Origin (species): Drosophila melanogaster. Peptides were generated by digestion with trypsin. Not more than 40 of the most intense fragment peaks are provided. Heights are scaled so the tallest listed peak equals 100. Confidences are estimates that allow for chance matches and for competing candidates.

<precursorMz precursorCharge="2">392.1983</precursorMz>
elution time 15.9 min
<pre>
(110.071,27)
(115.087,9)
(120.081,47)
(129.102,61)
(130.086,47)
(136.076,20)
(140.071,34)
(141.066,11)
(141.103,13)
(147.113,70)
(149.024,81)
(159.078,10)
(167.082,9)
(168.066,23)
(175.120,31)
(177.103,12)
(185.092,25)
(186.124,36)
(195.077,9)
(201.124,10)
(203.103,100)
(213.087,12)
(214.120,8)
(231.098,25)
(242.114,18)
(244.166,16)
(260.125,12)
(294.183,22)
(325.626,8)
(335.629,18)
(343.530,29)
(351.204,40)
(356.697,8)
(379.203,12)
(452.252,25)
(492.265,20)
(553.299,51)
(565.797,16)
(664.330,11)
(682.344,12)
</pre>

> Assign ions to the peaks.
y1 = 147.113; y2 = 294.183; y3 = 351.204; y4 = 452.252; y5 = 553.299; y6 = 682.344; b2 = 231.098; y1-18 = 129.102; y1-17 = 130.086; y6-18 = 664.330; b2-18 = 213.087; a2 = 203.103; int. TG-18 = 141.066; int. TG = 159.078; int. TTG-18 = 242.114; int. TTG = 260.125; F immonium = 120.081

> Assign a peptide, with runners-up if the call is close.
TETTGFK 99%

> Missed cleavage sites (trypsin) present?
No site was missed.

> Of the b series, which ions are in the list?
b2.